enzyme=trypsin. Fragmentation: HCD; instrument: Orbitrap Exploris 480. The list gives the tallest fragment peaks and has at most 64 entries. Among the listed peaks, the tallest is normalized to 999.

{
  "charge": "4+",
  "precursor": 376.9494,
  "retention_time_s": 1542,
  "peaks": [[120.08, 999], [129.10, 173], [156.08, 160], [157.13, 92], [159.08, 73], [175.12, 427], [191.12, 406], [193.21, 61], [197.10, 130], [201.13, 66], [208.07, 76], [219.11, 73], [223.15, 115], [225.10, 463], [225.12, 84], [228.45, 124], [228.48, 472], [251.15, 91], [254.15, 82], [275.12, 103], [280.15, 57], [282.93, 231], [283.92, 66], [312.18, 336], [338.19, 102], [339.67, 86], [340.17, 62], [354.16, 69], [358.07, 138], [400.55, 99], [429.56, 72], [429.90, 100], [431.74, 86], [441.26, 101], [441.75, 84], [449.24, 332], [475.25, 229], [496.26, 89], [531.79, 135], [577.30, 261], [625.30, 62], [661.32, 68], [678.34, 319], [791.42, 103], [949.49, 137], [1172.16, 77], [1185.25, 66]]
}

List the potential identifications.
AFSHISALTQHHR (0.99)

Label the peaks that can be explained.
* 120.08 = immonium F
* 159.08 = internal SA
* 175.12 = y1
* 191.12 = a2
* 197.10 = internal SH-CO
* 219.11 = b2
* 223.15 = internal HI-CO
* 225.10 = internal SH
* 225.12 = y3++
* 251.15 = internal HI
* 275.12 = internal HH
* 312.18 = y2
* 339.67 = y5++
* 400.55 = y10+++
* 429.56 = y11+++
* 429.90 = y11+++ isotope
* 431.74 = y7++
* 449.24 = y3
* 475.25 = y8++
* 531.79 = y9++
* 577.30 = y4
* 625.30 = b6-H2O
* 661.32 = y5-NH3
* 678.34 = y5
* 791.42 = y6
* 949.49 = y8

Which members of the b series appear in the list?
b2.

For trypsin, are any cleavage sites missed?
No, none.